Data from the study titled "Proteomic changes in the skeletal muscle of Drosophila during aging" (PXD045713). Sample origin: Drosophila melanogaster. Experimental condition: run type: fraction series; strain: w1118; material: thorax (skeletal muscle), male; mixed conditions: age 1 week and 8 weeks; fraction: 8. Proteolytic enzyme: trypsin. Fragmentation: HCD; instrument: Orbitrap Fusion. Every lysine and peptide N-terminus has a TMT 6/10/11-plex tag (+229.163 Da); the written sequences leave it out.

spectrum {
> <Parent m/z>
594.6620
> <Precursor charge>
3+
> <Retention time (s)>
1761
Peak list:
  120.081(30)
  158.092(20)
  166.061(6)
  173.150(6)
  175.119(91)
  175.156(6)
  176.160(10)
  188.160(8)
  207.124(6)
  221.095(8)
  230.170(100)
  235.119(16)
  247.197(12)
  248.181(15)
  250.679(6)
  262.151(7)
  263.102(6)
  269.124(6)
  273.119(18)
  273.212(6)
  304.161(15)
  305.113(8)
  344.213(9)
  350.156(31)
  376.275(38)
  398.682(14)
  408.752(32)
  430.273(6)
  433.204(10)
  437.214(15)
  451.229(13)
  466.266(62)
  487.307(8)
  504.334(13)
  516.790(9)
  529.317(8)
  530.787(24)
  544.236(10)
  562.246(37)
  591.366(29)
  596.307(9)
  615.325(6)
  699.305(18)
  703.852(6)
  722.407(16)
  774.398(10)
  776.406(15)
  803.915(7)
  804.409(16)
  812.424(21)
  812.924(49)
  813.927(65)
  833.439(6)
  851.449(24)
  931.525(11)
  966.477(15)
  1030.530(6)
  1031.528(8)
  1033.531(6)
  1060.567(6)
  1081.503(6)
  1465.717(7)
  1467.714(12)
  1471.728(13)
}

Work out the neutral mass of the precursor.
Result 1780.964 Da; calc: (m/z − 1.00728) × 3.

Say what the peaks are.
376.28 = y1, 504.33 = y2, 591.37 = y3, 722.41 = y4, 851.45 = y5, 966.48 = y6, 1081.50 = y7, 344.21 = b1, 408.75 = b3^2+, 931.53 = b4, 466.27 = b4^2+, 1060.57 = b5, 530.79 = b5^2+, 596.31 = b6^2+, 703.85 = b8^2+, 487.31 = y2-17, 833.44 = y5-18, 230.17 = intact tag

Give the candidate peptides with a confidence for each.
NKDDEMSQK
P(correct): 99%

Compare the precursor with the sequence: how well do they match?
With a calculated m/z of 594.6605, the error comes to +2.5 ppm.

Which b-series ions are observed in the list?
b1, b3, b4, b5, b6 and b8.

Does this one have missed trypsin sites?
1 skipped, after K2.